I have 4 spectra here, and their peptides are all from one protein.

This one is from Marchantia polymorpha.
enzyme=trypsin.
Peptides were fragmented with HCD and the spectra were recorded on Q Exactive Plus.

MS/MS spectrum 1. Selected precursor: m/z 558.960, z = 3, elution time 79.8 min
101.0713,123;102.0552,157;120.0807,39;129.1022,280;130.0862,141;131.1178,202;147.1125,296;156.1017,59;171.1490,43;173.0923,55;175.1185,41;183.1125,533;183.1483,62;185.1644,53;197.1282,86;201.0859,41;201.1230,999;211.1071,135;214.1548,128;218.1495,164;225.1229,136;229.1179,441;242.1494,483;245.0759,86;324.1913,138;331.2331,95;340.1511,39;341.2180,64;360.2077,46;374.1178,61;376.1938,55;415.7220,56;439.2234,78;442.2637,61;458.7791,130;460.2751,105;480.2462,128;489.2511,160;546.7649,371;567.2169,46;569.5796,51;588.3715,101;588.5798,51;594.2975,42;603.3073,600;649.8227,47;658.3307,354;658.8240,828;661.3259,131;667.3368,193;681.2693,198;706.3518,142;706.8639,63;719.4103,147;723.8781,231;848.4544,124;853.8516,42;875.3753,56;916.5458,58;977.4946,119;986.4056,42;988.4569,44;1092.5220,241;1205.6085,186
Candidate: EVLQLDEEMKELAK
Match probability: 0.99
Also possible: none found
Peak identities: 147.1125 [y(1)+], 218.1495 [y(2)+], 331.2331 [y(3)+], 460.2751 [y(4)+], 588.3715 [y(5)+], 719.4103 [y(6)+], 360.2077 [y(6)++], 848.4544 [y(7)+], 977.4946 [y(8)+], 489.2511 [y(8)++], 1092.5220 [y(9)+], 546.7649 [y(9)++], 1205.6085 [y(10)+], 603.3073 [y(10)++], 667.3368 [y(11)++], 723.8781 [y(12)++], 229.1179 [b(2)+], 129.1022 [y(1)-H2O+], 130.0862 [y(1)-NH3+], 442.2637 [y(4)-H2O+], 415.7220 [y(7)-H2O++], 480.2462 [y(8)-H2O++], 594.2975 [y(10)-H2O++], 658.3307 [y(11)-H2O++], 658.8240 [y(11)-NH3++], 211.1071 [b(2)-H2O+], 324.1913 [b(3)-H2O+], 102.0552 [a(1)+], 201.1230 [a(2)+], 214.1548 [internal LQ-CO], 242.1494 [internal LQ], 245.0759 [internal DE], 341.2180 [internal VLQ], 374.1178 [internal DEE], 101.0713 [imm Q]

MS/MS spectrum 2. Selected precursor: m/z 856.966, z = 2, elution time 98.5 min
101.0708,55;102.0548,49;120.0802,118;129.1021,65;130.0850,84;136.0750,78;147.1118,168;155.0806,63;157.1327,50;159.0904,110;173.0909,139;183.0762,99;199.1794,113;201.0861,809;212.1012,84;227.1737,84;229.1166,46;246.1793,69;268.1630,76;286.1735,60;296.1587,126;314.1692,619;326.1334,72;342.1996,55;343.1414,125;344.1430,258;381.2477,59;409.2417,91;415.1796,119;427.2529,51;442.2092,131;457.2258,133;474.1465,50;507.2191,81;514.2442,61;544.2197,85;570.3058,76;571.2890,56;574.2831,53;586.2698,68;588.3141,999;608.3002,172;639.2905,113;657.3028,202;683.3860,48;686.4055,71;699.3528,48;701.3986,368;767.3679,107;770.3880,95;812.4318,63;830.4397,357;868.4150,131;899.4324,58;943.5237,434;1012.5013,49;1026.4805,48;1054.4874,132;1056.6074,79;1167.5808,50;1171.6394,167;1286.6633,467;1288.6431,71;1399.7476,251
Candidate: EAIIDDLLELPNMVK
Match probability: 0.90
Also possible: none found
Peak identities: 147.1118 [y(1)+], 246.1793 [y(2)+], 588.3141 [y(5)+], 701.3986 [y(6)+], 830.4397 [y(7)+], 943.5237 [y(8)+], 1056.6074 [y(9)+], 1171.6394 [y(10)+], 1286.6633 [y(11)+], 1399.7476 [y(12)+], 201.0861 [b(2)+], 314.1692 [b(3)+], 427.2529 [b(4)+], 657.3028 [b(6)+], 770.3880 [b(7)+], 129.1021 [y(1)-H2O+], 130.0850 [y(1)-NH3+], 571.2890 [y(5)-NH3+], 812.4318 [y(7)-H2O+], 183.0762 [b(2)-H2O+], 296.1587 [b(3)-H2O+], 409.2417 [b(4)-H2O+], 639.2905 [b(6)-H2O+], 102.0548 [a(1)+], 173.0909 [a(2)+], 286.1735 [a(3)+], 199.1794 [internal II-CO], 212.1012 [internal PN], 227.1737 [internal II], 229.1166 [internal ID], 342.1996 [internal IID], 343.1414 [internal PNM], 344.1430 [internal IDD], 442.2092 [internal PNMV], 457.2258 [internal IIDD]

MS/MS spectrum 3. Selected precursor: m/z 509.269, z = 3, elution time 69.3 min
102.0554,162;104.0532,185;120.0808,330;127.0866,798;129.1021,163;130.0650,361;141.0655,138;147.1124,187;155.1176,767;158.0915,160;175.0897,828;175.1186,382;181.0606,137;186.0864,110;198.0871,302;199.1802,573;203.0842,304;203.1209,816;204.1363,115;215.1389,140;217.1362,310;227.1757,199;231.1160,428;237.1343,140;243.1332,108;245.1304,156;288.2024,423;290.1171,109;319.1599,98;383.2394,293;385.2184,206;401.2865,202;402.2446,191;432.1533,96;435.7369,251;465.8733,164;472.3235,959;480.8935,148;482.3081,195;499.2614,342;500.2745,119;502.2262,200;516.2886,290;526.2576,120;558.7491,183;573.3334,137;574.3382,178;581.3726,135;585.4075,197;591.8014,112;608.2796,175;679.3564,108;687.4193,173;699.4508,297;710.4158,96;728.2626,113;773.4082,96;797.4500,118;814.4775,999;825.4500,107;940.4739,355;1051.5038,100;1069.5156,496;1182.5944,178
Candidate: VMIIEDDEVVHVK
Match probability: 0.99
Also possible: none found
Peak identities: 147.1124 [y(1)+], 383.2394 [y(3)+], 482.3081 [y(4)+], 581.3726 [y(5)+], 710.4158 [y(6)+], 825.4500 [y(7)+], 940.4739 [y(8)+], 1069.5156 [y(9)+], 1182.5944 [y(10)+], 591.8014 [y(10)++], 231.1160 [b(2)+], 129.1021 [y(1)-H2O+], 1051.5038 [y(9)-H2O+], 526.2576 [y(9)-H2O++], 203.1209 [a(2)+], 102.0554 [imm E], 104.0532 [imm M]

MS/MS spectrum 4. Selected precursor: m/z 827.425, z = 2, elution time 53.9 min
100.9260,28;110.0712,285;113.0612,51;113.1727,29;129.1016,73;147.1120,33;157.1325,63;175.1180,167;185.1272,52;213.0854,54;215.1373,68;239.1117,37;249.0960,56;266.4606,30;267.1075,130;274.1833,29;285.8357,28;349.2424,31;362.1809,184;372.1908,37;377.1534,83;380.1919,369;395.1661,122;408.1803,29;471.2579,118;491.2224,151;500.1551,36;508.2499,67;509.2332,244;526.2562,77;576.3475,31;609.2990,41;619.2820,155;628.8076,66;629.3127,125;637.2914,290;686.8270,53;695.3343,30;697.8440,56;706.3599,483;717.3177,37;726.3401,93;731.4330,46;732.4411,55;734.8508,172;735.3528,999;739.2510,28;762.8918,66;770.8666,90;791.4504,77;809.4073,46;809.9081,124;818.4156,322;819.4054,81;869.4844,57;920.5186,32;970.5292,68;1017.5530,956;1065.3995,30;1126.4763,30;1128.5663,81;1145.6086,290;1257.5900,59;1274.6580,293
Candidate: EIHEQPESLTTTLR
Match probability: 0.99
Also possible: none found
Peak identities: 175.1180 [y(1)+], 791.4504 [y(7)+], 1017.5530 [y(9)+], 1145.6086 [y(10)+], 1274.6580 [y(11)+], 706.3599 [y(12)++], 762.8918 [y(13)++], 380.1919 [b(3)+], 509.2332 [b(4)+], 637.2914 [b(5)+], 629.3127 [y(11)-NH3++], 697.8440 [y(12)-NH3++], 362.1809 [b(3)-H2O+], 491.2224 [b(4)-H2O+], 619.2820 [b(5)-H2O+], 717.3177 [b(6)-NH3+], 215.1373 [a(2)+], 609.2990 [a(5)+], 818.4156 [precursor-H2O++], 239.1117 [internal HE-CO], 249.0960 [internal HE-H2O], 267.1075 [internal HE], 377.1534 [internal HEQ-H2O], 395.1661 [internal HEQ], 508.2499 [internal IHEQ], 110.0712 [imm H]

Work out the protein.
glutamine--fructose-6-phosphate transaminase (isomerizing) (AXG93_1587s1310, A0A176WP27).

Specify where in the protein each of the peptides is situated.
VMIIEDDEVVHVK (273-285), EIHEQPESLTTTLR (335-348), EAIIDDLLELPNMVK (515-529), EVLQLDEEMKELAK (530-543).

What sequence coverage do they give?
Of the 640 residues in the protein, the peptides cover 56, or 9%.